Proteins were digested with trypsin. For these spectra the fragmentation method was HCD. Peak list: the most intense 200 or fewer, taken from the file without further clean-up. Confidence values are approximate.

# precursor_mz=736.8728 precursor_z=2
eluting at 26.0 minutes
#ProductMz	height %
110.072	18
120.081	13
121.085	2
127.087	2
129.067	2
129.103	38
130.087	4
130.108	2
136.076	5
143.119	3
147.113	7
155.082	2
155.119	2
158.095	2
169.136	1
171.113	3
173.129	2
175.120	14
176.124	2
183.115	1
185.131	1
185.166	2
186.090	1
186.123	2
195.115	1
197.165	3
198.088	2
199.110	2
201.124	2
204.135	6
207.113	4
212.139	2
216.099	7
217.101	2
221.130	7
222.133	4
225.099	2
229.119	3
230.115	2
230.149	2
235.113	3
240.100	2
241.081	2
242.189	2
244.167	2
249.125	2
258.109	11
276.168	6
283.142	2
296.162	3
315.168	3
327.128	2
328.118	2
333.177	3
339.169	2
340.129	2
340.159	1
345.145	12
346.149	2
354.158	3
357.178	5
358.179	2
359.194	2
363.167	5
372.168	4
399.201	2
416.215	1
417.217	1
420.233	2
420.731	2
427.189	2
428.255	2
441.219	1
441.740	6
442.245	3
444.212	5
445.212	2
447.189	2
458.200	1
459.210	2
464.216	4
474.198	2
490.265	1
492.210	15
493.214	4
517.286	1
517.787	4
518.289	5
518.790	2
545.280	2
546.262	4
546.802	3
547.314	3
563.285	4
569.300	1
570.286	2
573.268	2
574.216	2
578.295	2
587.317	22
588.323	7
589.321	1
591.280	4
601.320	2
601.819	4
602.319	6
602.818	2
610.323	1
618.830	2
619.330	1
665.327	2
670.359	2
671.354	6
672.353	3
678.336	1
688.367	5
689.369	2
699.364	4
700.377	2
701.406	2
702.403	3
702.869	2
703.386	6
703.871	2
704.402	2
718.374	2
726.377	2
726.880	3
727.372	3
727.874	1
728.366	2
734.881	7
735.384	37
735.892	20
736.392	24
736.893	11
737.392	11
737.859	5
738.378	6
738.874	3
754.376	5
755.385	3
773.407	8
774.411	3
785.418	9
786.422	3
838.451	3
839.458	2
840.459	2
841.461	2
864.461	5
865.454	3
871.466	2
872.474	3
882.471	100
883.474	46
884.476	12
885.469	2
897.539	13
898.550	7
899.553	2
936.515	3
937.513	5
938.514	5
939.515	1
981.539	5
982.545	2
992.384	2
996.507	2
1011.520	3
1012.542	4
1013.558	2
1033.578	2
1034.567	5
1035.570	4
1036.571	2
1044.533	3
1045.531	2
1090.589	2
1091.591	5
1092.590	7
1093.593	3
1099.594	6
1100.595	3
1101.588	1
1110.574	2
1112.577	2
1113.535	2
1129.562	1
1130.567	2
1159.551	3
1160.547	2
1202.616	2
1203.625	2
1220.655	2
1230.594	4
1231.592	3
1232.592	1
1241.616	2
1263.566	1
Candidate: FSQEVPPTPGQSAK
Match probability: 0.99
Modifications: none
Elemental formula: C65H101N17O22
Cleavages seen: 8 of 13
Observed mass: 1471.731 Da
Annotated peaks:
147.113  y1
490.265  y5
587.317  y6
688.367  y7
785.418  y8
882.471  y9
441.740  y9++
981.539  y10
1110.574  y11
363.167  b3
492.210  b4
591.280  b5
129.103  y1-H2O
130.087  y1-NH3
201.124  y2-NH3
416.215  y4-NH3
570.286  y6-NH3
670.359  y7-H2O
864.461  y9-H2O
474.198  b4-H2O
573.268  b5-H2O
207.113  a2
464.216  a4
563.285  a5
728.366  precursor-NH3++
283.142  int PGQ
296.162  int PPT
339.169  int QEV-H2O
357.178  int QEV
444.212  int SQEV
578.295  int PPTPGQ
120.081  imm F
121.085  imm F isotope
130.108  y1-H2O isotope
358.179  int QEV isotope
442.245  y9++ isotope
445.212  int SQEV isotope
493.214  b4 isotope
588.323  y6 isotope
589.321  y6 2nd isotope
689.369  y7 isotope
786.422  y8 isotope
883.474  y9 isotope
884.476  y9 2nd isotope
982.545  y10 isotope